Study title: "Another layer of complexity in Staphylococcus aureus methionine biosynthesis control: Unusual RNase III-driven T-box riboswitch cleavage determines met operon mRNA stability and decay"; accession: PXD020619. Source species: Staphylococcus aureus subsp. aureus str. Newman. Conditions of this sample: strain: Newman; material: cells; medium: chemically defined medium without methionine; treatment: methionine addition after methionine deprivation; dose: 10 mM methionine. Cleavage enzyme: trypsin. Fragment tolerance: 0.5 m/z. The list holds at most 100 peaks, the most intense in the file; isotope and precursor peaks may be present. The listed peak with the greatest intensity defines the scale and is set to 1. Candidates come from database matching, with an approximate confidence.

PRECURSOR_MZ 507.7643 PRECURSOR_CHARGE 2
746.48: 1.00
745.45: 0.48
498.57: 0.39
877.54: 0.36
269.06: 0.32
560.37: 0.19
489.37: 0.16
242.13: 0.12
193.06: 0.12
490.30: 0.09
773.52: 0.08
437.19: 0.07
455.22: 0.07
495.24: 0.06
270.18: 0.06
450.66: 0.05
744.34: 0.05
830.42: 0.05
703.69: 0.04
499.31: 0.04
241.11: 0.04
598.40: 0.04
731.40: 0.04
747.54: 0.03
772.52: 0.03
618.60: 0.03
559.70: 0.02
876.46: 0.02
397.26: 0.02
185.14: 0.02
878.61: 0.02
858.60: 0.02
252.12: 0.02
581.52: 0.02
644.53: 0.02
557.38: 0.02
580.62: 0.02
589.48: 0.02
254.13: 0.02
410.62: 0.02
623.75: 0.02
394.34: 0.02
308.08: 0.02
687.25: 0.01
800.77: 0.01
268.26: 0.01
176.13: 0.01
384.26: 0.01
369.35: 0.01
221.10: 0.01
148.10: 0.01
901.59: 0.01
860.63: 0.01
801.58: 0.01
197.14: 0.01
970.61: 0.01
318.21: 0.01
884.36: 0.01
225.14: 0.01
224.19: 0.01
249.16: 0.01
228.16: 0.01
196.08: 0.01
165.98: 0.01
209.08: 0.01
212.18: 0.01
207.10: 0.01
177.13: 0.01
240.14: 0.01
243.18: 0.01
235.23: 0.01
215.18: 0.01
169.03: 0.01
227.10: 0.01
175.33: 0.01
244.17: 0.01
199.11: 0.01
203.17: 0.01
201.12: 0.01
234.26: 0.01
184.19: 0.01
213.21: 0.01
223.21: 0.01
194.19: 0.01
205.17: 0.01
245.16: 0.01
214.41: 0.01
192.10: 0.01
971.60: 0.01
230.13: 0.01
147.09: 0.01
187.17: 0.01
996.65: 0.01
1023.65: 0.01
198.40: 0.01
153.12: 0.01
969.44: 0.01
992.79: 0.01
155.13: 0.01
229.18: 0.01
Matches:
1. HMWYIVR(+10) | near certain, 99%
Modified residues: a heavy SILAC label on R7; Molecular formula: C42[13C]6H69N9[15N]4O9S; Intensity explained: 57%; Bonds covered: 6 of 6; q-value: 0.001
Marked peaks: 185.14 (y1+ +R(+10)), 397.26 (y3+ +IV), 560.37 (y4+ +Y), 746.48 (y5+ +W), 877.54 (y6+ +M), 269.06 (b2+ +HM), 455.22 (b3+ +W), 731.40 (b5+ +YI), 830.42 (b6+ +V), 252.12 (b2-NH3+), 437.19 (b3-H2O+), 241.11 (a2+), 498.57 (prec-H2O++), 747.54 (y5+ 13C), 878.61 (y6+ 13C)